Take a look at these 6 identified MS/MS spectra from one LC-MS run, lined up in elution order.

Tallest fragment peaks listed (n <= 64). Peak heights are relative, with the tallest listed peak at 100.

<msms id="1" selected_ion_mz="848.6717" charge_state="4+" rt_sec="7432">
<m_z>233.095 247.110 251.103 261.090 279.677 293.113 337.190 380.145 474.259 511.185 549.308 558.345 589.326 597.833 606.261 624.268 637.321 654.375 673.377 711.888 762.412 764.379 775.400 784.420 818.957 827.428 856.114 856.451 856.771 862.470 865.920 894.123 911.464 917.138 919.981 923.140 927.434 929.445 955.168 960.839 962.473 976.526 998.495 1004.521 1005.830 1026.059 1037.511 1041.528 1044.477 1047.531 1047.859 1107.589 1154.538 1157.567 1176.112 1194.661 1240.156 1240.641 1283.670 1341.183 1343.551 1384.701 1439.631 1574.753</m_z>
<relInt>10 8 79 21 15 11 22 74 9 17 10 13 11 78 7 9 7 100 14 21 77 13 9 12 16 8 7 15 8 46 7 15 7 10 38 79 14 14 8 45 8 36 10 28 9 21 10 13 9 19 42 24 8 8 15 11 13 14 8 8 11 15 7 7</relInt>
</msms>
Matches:
- SYEMLSNSGAHYVIDSITDLPPVIDDINRR with an M+1 precursor	high
- SYEMLSN[+0.9840]SGAHYVIDSITDLPPVIDDINRR	very low
The 1 Da shift has two readings: isotope or deamidation.
Mods: none
Matched peaks, assuming the first: 233.095 (b2-H2O), 251.103 (b2), 261.090 (EM internal), 279.677 (y4++), 293.113 (YE internal), 337.190 (y5++), 380.145 (b3), 511.185 (b4), 549.308 (y9++), 558.345 (y4), 589.326 (y10-NH3++), 597.833 (y10++), 606.261 (b5-H2O), 624.268 (b5), 637.321 (PPVIDD internal), 654.375 (y11++), 673.377 (y5), 711.888 (y12++), 762.412 (y13++), 784.420 (y20+++), 818.957 (y14++), 856.114 (y23+++), 856.451 (y23+++ M+1), 862.470 (y15++), 894.123 (y24+++), 911.464 (y16-NH3++), 919.981 (y16++), 923.140 (y25+++), 960.839 (y26+++), 976.526 (y17++), 1004.521 (y27+++), 1026.059 (y18++), 1047.531 (y28+++), 1047.859 (y28+++ M+1), 1107.589 (y19++), 1176.112 (y20++), 1194.661 (y10), 1240.156 (y22++), 1283.670 (y23++), 1439.631 (b13)

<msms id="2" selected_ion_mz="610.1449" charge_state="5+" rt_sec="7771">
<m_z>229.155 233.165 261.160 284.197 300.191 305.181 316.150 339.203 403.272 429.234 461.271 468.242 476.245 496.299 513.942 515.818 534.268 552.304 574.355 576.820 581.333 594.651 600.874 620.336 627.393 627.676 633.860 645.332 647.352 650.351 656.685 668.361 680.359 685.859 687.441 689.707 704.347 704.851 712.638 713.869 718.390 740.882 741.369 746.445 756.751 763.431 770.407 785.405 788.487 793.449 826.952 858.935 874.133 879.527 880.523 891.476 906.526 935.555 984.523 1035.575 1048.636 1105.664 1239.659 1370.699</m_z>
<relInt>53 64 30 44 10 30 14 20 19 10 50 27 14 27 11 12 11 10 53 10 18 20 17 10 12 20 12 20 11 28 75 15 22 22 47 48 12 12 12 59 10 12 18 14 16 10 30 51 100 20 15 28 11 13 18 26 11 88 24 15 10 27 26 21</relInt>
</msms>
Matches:
- VVPIQELSLVSVELIHDATGAQHLHIAR with an M+1 precursor	high
Mods: none
Matched peaks: 300.191 (SLV internal), 316.150 (SVE internal), 339.203 (PIQ internal), 429.234 (SVEL internal), 468.242 (PIQE internal), 476.245 (y13+++), 496.299 (y4), 513.942 (y14+++), 552.304 (y10++), 581.333 (PIQEL internal), 594.651 (y16+++), 627.676 (y17+++), 656.685 (y18+++), 668.361 (PIQELS internal), 689.707 (y19+++), 713.869 (y13++), 746.445 (y6), 770.407 (y14++), 826.952 (y15++), 891.476 (y16++), 984.523 (y18++)

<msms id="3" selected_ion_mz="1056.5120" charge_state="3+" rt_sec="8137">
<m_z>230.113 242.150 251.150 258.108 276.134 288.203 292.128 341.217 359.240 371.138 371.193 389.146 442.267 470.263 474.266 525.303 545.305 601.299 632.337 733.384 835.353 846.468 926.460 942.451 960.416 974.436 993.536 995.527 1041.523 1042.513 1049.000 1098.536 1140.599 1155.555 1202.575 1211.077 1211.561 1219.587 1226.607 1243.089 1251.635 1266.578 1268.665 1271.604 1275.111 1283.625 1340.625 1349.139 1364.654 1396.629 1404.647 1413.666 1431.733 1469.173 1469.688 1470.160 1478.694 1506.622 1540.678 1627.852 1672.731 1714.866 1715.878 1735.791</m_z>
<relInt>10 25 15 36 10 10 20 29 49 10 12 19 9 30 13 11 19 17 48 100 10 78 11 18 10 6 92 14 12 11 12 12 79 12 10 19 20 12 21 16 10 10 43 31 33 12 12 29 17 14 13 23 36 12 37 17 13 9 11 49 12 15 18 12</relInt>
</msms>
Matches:
- VLQEMQQDVEDHSPVYQFFLTSADALR with an M+1 precursor	very high
Mods: none
Matched peaks: 230.113 (QE-CO internal), 242.150 (LQ internal), 258.108 (QE internal), 276.134 (QF internal), 288.203 (y2), 292.128 (YQ internal), 341.217 (b3), 359.240 (y3), 371.138 (QEM-H2O internal), 371.193 (LQE internal), 389.146 (QEM internal), 442.267 (a4), 470.263 (b4), 474.266 (y4), 545.305 (y5), 601.299 (b5), 632.337 (y6), 733.384 (y7), 846.468 (y8), 926.460 (y16++), 993.536 (y9), 1140.599 (y10), 1155.555 (y20++), 1211.077 (y21-NH3++), 1219.587 (y21++), 1251.635 (y11-NH3), 1268.665 (y11), 1275.111 (y22-NH3++), 1283.625 (y22++), 1340.625 (y23-NH3++), 1349.139 (y23++), 1404.647 (b24++), 1413.666 (y24++), 1431.733 (y12), 1469.173 (y25-NH3++), 1627.852 (y14), 1714.866 (y15), 1715.878 (y15 M+1), 1735.791 (b15)

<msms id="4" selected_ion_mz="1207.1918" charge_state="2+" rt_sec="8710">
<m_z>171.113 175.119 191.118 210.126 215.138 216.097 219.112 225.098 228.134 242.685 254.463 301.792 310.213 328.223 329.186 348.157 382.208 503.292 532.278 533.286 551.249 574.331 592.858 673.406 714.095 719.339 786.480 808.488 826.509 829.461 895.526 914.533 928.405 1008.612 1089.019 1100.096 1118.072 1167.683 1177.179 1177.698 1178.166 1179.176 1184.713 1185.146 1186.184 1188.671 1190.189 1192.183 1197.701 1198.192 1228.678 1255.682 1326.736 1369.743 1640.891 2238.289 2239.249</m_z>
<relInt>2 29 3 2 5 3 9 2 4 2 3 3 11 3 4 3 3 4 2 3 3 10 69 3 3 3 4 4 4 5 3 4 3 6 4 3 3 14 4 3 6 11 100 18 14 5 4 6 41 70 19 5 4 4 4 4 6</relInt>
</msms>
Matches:
- LTLLGSGLASISDIREIVASQIR with an M+1 precursor	very high
Mods: none
Matched peaks: 171.113 (LG internal), 175.119 (y1), 215.138 (b2), 216.097 (SQ internal), 310.213 (b3-H2O), 328.223 (b3), 503.292 (y4), 574.331 (y5), 673.406 (y6), 786.480 (y7), 808.488 (b9-H2O), 826.509 (b9), 829.461 (y15++), 895.526 (b10-H2O), 914.533 (y17++), 1008.612 (b11-H2O), 1167.683 (y10-NH3), 1184.713 (y10), 1197.701 (precursor-H2O++), 1198.192 (precursor-NH3++), 1228.678 (b13), 1369.743 (y12-NH3), 1640.891 (y15-NH3), 2238.289 (b22)

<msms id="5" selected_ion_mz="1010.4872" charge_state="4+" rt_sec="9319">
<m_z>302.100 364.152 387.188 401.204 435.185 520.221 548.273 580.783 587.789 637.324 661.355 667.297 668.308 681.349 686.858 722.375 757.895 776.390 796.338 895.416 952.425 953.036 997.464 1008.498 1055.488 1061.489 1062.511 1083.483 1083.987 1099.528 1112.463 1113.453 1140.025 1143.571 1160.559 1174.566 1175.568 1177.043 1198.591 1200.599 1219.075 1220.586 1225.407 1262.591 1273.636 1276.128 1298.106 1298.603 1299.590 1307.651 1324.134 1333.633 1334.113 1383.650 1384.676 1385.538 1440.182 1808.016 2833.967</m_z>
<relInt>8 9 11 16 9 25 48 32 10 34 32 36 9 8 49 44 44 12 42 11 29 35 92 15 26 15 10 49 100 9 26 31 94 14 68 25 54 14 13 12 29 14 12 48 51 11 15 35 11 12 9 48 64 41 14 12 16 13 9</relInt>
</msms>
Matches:
- AITDFIDGGGNVLVAASSAIGDPLRELGSEC[+57.0215]GVEFDEEK with an M+1 precursor	very high
Mods: carbamidomethylation on C31
Matched peaks: 364.152 (TDF internal), 387.188 (y3-H2O), 401.204 (b4), 520.221 (y4), 548.273 (b5), 661.355 (b6), 667.297 (y5), 776.390 (b7), 796.338 (y6), 895.416 (y7), 952.425 (y8), 997.464 (y17++), 1061.489 (b11), 1083.483 (y19++), 1083.987 (y19++ M+1), 1112.463 (y9), 1140.025 (y20++), 1160.559 (b12), 1175.568 (y21++), 1219.075 (y22++), 1262.591 (y23++), 1273.636 (b13), 1298.106 (y24++), 1298.603 (y24++ M+1), 1333.633 (y25++), 1385.538 (y12)

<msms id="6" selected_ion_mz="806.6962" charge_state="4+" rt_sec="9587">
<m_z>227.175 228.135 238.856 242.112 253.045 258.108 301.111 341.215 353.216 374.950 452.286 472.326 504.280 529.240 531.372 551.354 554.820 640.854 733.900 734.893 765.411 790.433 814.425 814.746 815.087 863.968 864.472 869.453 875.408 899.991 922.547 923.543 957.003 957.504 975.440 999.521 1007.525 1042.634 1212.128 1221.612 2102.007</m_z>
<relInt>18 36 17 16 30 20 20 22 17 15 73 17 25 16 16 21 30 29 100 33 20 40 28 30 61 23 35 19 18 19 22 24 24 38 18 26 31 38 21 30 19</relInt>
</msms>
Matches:
- VVSILGVLPSGWTDAFLWTAWPRPSPLGAK with an M+2 precursor	high
Mods: none
Matched peaks: 242.112 (PSG internal), 529.240 (PSGWT internal), 551.354 (b6-H2O), 554.820 (y10++), 640.854 (y12++), 733.900 (y13++), 734.893 (y27++++), 790.433 (y14++), 814.425 (y22+++), 863.968 (y15++), 864.472 (y15++ M+1), 922.547 (y9), 923.543 (y9 M+1), 957.003 (y17++), 957.504 (y17++ M+1), 1007.525 (y18++), 1212.128 (y22-H2O++)

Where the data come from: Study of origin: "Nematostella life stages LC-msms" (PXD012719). Sample organism: Nematostella vectensis. Digestion enzyme: trypsin. Which instrument and fragmentation? Q Exactive and HCD.